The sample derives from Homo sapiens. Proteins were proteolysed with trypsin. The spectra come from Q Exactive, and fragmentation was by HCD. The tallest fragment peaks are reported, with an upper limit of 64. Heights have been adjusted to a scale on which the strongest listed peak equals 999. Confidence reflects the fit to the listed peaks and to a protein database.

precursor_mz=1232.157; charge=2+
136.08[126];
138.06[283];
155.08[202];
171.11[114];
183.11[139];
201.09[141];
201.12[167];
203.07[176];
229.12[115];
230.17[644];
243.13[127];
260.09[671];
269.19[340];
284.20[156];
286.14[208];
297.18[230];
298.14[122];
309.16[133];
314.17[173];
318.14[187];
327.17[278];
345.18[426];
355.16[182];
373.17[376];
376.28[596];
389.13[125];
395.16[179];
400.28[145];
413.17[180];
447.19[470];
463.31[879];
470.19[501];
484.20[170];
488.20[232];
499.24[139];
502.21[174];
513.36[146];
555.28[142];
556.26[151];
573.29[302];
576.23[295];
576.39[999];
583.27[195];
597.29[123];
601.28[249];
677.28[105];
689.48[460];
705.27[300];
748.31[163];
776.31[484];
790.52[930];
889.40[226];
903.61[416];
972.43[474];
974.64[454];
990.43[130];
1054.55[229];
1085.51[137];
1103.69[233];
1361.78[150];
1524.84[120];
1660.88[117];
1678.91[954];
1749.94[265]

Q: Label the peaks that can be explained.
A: 376.28 is y1 | 463.31 is y2 | 576.39 is y3 | 689.48 is y4 | 790.52 is y5 | 903.61 is y6 | 974.64 is y7 | 1103.69 is y8 | 1361.78 is y10 | 1524.84 is y11 | 1678.91 is y13 | 1749.94 is y14 | 229.12 is b2 | 488.20 is b5 | 601.28 is b6 | 298.14 is b3-H2O | 413.17 is b4-H2O | 470.19 is b5-H2O | 583.27 is b6-H2O | 201.12 is a2 | 573.29 is a6 | 155.08 is PG internal | 171.11 is GI internal | 201.09 is EA internal | 203.07 is SD internal | 260.09 is SDG internal | 284.20 is GII internal | 286.14 is DGI internal | 314.17 is EAL internal | 318.14 is PGY internal | 373.17 is SDGI internal | 447.19 is PGYE internal | 576.23 is PGYEE internal | 705.27 is PGYEEE internal | 136.08 is Imm-Y | 230.17 is intact tag

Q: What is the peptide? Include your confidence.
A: EVSDGIIAPGYEEEALTILSK[+229.1629] (prob. 99%)